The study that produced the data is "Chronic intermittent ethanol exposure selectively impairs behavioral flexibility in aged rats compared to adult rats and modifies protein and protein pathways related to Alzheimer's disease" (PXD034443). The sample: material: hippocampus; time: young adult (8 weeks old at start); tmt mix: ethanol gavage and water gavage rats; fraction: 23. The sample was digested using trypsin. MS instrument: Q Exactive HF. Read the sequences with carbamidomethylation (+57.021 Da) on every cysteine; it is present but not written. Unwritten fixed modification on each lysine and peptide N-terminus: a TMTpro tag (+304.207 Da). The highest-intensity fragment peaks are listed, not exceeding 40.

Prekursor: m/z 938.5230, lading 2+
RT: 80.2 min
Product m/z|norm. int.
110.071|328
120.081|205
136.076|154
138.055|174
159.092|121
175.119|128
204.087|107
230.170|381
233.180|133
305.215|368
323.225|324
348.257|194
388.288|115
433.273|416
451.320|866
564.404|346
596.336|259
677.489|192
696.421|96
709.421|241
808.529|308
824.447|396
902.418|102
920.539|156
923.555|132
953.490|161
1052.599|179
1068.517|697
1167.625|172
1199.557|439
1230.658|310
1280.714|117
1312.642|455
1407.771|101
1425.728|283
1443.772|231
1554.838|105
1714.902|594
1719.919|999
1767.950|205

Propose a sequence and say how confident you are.
QYLDEDMLLK (almost certain, 99%)

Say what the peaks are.
imm(Y) at 136.076, cleaved tag at 305.215, b1 at 433.273, y1 at 451.320, y2 at 564.404, b2 at 596.336, y3 at 677.489, b3 at 709.421, y4 at 808.529, b4 at 824.447, y5 at 923.555, b5 at 953.490, y6 at 1052.599, b6 at 1068.517, y7 at 1167.625, b7 at 1199.557, y8 at 1280.714, b8 at 1312.642, b9 at 1425.728, y9 at 1443.772

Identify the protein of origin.
Secretogranin-2 (Scg2, P10362), residues 585 to 594.

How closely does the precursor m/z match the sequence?
Computed m/z 938.5227, giving +0.3 ppm error.

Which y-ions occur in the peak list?
y1, y2, y3, y4, y5, y6, y7, y8 and y9.

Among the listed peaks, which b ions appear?
b1, b2, b3, b4, b5, b6, b7, b8 and b9.